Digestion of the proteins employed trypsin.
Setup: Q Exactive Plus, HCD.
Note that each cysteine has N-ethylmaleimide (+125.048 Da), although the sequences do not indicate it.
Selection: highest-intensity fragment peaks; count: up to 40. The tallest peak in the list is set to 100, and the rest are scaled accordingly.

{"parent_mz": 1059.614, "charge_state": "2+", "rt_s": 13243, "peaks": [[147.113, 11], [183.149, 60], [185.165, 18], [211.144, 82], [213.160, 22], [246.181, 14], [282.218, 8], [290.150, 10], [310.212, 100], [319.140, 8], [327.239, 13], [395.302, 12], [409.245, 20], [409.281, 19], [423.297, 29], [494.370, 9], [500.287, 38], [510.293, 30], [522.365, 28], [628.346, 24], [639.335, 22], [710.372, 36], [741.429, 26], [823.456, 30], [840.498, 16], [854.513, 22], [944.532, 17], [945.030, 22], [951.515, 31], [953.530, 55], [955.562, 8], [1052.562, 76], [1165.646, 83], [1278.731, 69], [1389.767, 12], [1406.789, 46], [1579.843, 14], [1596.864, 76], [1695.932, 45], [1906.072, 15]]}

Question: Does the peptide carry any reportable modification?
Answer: Yes. Reportable: oxidation to kynurenine on W6.

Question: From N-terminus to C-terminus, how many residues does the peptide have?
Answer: 18 residues.

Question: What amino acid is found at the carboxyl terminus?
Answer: K (lysine).

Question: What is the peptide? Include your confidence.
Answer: VLPIVW(+3.99)QLLTQIAETYVK 0.90

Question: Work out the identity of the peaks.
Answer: y1 = 147.113 | y2 = 246.181 | y3 = 409.245 | y4 = 510.293 | y5 = 639.335 | y6 = 710.372 | y7 = 823.456 | y8 = 951.515 | y9 = 1052.562 | y10 = 1165.646 | y11 = 1278.731 | y12 = 1406.789 | y13 = 1596.864 | y14 = 1695.932 | y16 = 1906.072 | y16(2+) = 953.530 | b2 = 213.160 | b3 = 310.212 | b4 = 423.297 | b5 = 522.365 | b7 = 840.498 | y12-NH3 = 1389.767 | y13-NH3 = 1579.843 | y16-H2O(2+) = 944.532 | y16-NH3(2+) = 945.030 | a2 = 185.165 | a3 = 282.218 | a4 = 395.302 | a5 = 494.370 | int. LP-CO = 183.149 | int. LP = 211.144 | int. VW(+3.99) = 290.150 | int. W(+3.99)Q = 319.140 | int. PIVW(+3.99) = 500.287 | int. PIVW(+3.99)Q = 628.346 | int. PIVW(+3.99)QL = 741.429